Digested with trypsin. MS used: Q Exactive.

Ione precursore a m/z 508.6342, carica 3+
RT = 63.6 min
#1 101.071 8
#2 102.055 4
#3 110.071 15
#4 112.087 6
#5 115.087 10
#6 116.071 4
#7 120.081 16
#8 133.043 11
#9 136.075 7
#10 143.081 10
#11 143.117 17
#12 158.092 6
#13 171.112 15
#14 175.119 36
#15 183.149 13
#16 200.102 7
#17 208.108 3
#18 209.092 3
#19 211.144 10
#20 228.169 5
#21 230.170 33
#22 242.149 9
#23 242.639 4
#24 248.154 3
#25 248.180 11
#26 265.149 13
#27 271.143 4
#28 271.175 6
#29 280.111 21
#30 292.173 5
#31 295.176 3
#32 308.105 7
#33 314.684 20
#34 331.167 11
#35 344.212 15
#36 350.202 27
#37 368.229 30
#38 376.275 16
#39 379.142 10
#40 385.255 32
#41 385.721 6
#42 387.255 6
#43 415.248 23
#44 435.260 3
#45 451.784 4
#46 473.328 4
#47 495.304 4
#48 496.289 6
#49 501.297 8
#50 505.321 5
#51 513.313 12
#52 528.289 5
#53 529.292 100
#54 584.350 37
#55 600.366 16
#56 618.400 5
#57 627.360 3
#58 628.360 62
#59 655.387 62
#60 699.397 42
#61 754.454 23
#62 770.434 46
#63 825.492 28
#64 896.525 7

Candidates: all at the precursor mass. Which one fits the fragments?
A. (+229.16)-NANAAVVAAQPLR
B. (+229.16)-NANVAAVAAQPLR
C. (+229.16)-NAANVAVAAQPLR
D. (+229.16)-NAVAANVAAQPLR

It is B, (+229.16)-NANVAAVAAQPLR.

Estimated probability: 99%
Peak labels: 101.071 (imm. Q) | 112.087 (imm. R-NH3) | 115.087 (int(AA-CO)) | 143.081 (int(AA)) | 143.117 (int(VA-CO)) | 158.092 (y1-NH3) | 171.112 (int(VA)) | 175.119 (y1) | 183.149 (int(PL-CO)) | 200.102 (int(AQ)) | 211.144 (int(PL)) | 230.170 (intact tag) | 242.149 (int(VAA)) | 271.175 (y2-NH3) | 344.212 (b1) | 368.229 (y3-NH3) | 385.255 (y3) | 387.255 (a2) | 415.248 (b2) | 495.304 (y4-H2O) | 496.289 (y4-NH3) | 501.297 (a3) | 513.313 (y4) | 529.292 (b3) | 584.350 (y5) | 600.366 (a4) | 628.360 (b4) | 655.387 (y6) | 699.397 (b5) | 754.454 (y7) | 770.434 (b6) | 825.492 (y8) | 896.525 (y9)